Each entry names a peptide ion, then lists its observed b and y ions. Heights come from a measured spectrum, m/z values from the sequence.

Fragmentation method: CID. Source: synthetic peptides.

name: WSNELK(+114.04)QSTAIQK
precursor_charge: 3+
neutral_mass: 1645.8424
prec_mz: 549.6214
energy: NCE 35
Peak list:
1017.569 ... 1 = y8
1000.485 ... 2 = b7
872.426 ... 18 = b6
775.431 ... 65 = y7
750.876 ... 22 = b12++
730.889 ... 39 = y12++
687.373 ... 45 = y11++
647.372 ... 100 = y6
630.288 ... 50 = b5
594.786 ... 12 = b9++
565.830 ... 25 = y9++
560.340 ... 49 = y5
544.262 ... 1 = b8++
517.204 ... 21 = b4
509.288 ... 48 = y8++
500.746 ... 49 = b7++
459.293 ... 35 = y4
436.717 ... 16 = b6++
388.255 ... 41 = y3
324.190 ... 4 = y6++
280.674 ... 3 = y5++
275.171 ... 10 = y2
274.119 ... 10 = b2

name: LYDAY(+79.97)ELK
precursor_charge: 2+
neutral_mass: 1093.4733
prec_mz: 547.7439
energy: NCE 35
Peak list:
981.396 ... 7 = y7
948.375 ... 3 = b7
835.291 ... 6 = b6
818.333 ... 100 = y6
706.248 ... 1 = b5
703.306 ... 14 = y5
632.269 ... 7 = y4
491.202 ... 6 = y7++
463.219 ... 3 = b4
409.670 ... 2 = y6++
392.182 ... 9 = b3
389.239 ... 1 = y3
277.155 ... 17 = b2
260.197 ... 4 = y2

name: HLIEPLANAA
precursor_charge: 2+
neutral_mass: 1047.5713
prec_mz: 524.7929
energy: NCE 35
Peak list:
888.494 ... 6 = b8
774.451 ... 9 = b7
703.414 ... 4 = b6
556.309 ... 7 = y6
493.277 ... 7 = b4
480.269 ... 100 = b9++
444.751 ... 5 = b8++
346.172 ... 3 = y4
275.135 ... 4 = y3

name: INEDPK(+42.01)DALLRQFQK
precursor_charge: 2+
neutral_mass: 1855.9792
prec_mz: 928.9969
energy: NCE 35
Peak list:
1710.881 ... 2 = b14
1582.822 ... 3 = b13
1435.754 ... 2 = b12
1385.790 ... 7 = y11
1307.695 ... 3 = b11
1151.594 ... 2 = b10
1118.632 ... 3 = y9
1038.510 ... 3 = b9
1003.605 ... 24 = y8
872.455 ... 4 = y14++
855.944 ... 6 = b14++
854.389 ... 14 = b7
819.484 ... 6 = y6
815.433 ... 4 = y13++
791.915 ... 1 = b13++
750.912 ... 7 = y12++
739.362 ... 2 = b6
706.399 ... 8 = y5
693.399 ... 100 = y11++
644.872 ... 1 = y10++
576.301 ... 2 = b10++
559.819 ... 1 = y9++
550.298 ... 1 = y4
472.204 ... 2 = b4
463.217 ... 2 = b8++
422.240 ... 1 = y3

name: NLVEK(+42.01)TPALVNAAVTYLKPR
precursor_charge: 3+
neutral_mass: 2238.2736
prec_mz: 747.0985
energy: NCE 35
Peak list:
1063.123 ... 1 = y19++
1018.604 ... 2 = y9
1008.572 ... 1 = b9
1006.581 ... 62 = y18++
957.046 ... 100 = y17++
947.567 ... 7 = y8
920.514 ... 1 = b17++
892.525 ... 20 = y16++
876.530 ... 2 = y7
807.472 ... 38 = y15++
777.462 ... 1 = y6
756.948 ... 26 = y14++
731.917 ... 4 = b14++
727.398 ... 9 = b6
708.422 ... 1 = y13++
682.383 ... 2 = b13++
676.414 ... 3 = y5
672.904 ... 2 = y12++
626.351 ... 6 = b5
616.362 ... 3 = y11++
611.346 ... 2 = b11++
456.245 ... 3 = b4
400.267 ... 1 = y3
327.203 ... 11 = b3
272.172 ... 1 = y2
228.134 ... 3 = b2

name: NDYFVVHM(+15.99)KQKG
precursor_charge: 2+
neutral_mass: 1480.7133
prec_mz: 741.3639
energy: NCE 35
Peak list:
1278.594 ... 3 = b10
1150.535 ... 14 = b9
1089.587 ... 10 = y9
1022.440 ... 8 = b8
942.519 ... 18 = y8
875.405 ... 15 = b7
843.451 ... 26 = y7
703.848 ... 100 = b11++
684.342 ... 13 = y11++
639.277 ... 24 = b5
626.829 ... 53 = y10++
607.323 ... 21 = y5
575.771 ... 2 = b9++
545.297 ... 7 = y9++
540.209 ... 15 = b4
511.724 ... 2 = b8++
471.763 ... 5 = y8++
460.288 ... 8 = y4
438.206 ... 5 = b7++
422.229 ... 5 = y7++
393.140 ... 22 = b3
332.193 ... 5 = y3
230.077 ... 1 = b2

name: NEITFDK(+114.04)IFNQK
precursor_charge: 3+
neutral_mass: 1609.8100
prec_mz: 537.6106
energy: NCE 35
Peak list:
748.891 ... 3 = y11++
720.320 ... 2 = b6
684.370 ... 100 = y10++
649.367 ... 6 = y5
627.828 ... 41 = y9++
577.304 ... 8 = y8++
503.769 ... 3 = y7++
481.733 ... 1 = b7++
458.225 ... 2 = b4
446.256 ... 6 = y6++
389.214 ... 6 = y3
357.177 ... 7 = b3
325.187 ... 1 = y5++
275.171 ... 2 = y2
268.645 ... 1 = y4++
244.093 ... 9 = b2

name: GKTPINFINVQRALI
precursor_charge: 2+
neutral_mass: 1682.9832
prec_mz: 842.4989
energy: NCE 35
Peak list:
1498.874 ... 7 = y13
1397.826 ... 50 = y12
1300.774 ... 2 = y11
1212.674 ... 6 = b11
1187.690 ... 17 = y10
1084.615 ... 6 = b10
1073.647 ... 14 = y9
985.547 ... 2 = b9
926.578 ... 17 = y8
871.504 ... 7 = b8
813.494 ... 27 = y7
776.952 ... 100 = b14++
758.420 ... 4 = b7
749.941 ... 12 = y13++
720.410 ... 12 = b13++
699.451 ... 25 = y6
684.891 ... 21 = b12++
611.351 ... 5 = b6
606.840 ... 1 = b11++
600.383 ... 16 = y5
594.348 ... 3 = y10++
542.811 ... 1 = b10++
497.308 ... 2 = b5
472.324 ... 12 = y4
287.171 ... 5 = b3

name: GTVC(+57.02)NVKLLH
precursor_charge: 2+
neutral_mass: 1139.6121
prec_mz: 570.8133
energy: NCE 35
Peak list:
985.550 ... 100 = b9
982.550 ... 4 = y8
883.482 ... 24 = y7
872.466 ... 14 = b8
759.382 ... 2 = b7
723.451 ... 41 = y6
631.287 ... 9 = b6
609.408 ... 11 = y5
542.303 ... 36 = y9++
532.218 ... 5 = b5
510.340 ... 28 = y4
493.279 ... 2 = b9++
491.779 ... 35 = y8++
442.245 ... 34 = y7++
418.175 ... 3 = b4
382.245 ... 12 = y3
362.229 ... 1 = y6++
269.161 ... 9 = y2
258.145 ... 3 = b3

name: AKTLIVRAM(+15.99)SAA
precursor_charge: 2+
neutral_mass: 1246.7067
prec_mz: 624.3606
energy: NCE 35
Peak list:
1048.582 ... 53 = y10
1000.597 ... 8 = b9
947.534 ... 26 = y9
853.562 ... 11 = b8
834.450 ... 28 = y8
782.525 ... 8 = b7
721.366 ... 46 = y7
588.842 ... 17 = y11++
579.837 ... 100 = b11++
544.318 ... 25 = b10++
527.355 ... 25 = b5
524.795 ... 5 = y10++
500.802 ... 16 = b9++
474.271 ... 4 = y9++
466.197 ... 11 = y5
427.285 ... 4 = b8++
417.729 ... 3 = y8++
414.271 ... 14 = b4
395.159 ... 4 = y4
391.766 ... 5 = b7++
311.652 ... 3 = y6++
301.187 ... 7 = b3
200.139 ... 9 = b2

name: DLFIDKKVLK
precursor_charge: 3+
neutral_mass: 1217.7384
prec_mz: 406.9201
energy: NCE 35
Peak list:
730.482 ... 1 = y6
604.298 ... 4 = b5
552.363 ... 1 = y9++
536.824 ... 1 = b9++
495.821 ... 100 = y8++
489.271 ... 1 = b4
487.360 ... 11 = y4
422.287 ... 6 = y7++
376.187 ... 4 = b3
365.745 ... 2 = y6++
359.265 ... 2 = y3
308.231 ... 28 = y5++
229.118 ... 7 = b2

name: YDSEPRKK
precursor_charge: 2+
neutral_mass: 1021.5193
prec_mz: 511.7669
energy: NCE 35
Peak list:
876.421 ... 21 = b7
859.463 ... 5 = y7
748.326 ... 4 = b6
744.436 ... 31 = y6
657.404 ... 7 = y5
528.362 ... 63 = y4
495.172 ... 14 = b4
438.714 ... 5 = b7++
431.309 ... 4 = y3
430.235 ... 28 = y7++
372.722 ... 100 = y6++
366.130 ... 8 = b3
279.098 ... 21 = b2
275.208 ... 3 = y2
264.684 ... 6 = y4++
147.113 ... 2 = y1

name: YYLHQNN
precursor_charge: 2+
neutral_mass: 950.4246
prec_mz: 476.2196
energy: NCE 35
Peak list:
819.378 ... 27 = b6
788.369 ... 6 = y6
705.336 ... 11 = b5
625.305 ... 100 = y5
577.277 ... 9 = b4
512.221 ... 24 = y4
440.218 ... 7 = b3
410.193 ... 44 = b6++
394.688 ... 8 = y6++
375.162 ... 13 = y3
327.134 ... 48 = b2
247.104 ... 7 = y2

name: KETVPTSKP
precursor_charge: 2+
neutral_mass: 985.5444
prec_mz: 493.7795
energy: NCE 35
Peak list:
871.488 ... 100 = b8
858.457 ... 38 = y8
743.393 ... 49 = b7
729.414 ... 26 = y7
656.361 ... 20 = b6
628.366 ... 3 = y6
555.314 ... 5 = b5
529.298 ... 43 = y5
458.261 ... 85 = b4
436.248 ... 28 = b8++
432.245 ... 3 = y4
429.732 ... 8 = y8++
372.200 ... 5 = b7++
328.684 ... 2 = b6++
265.153 ... 5 = y5++
258.145 ... 28 = b2
244.166 ... 9 = y2
216.626 ... 25 = y4++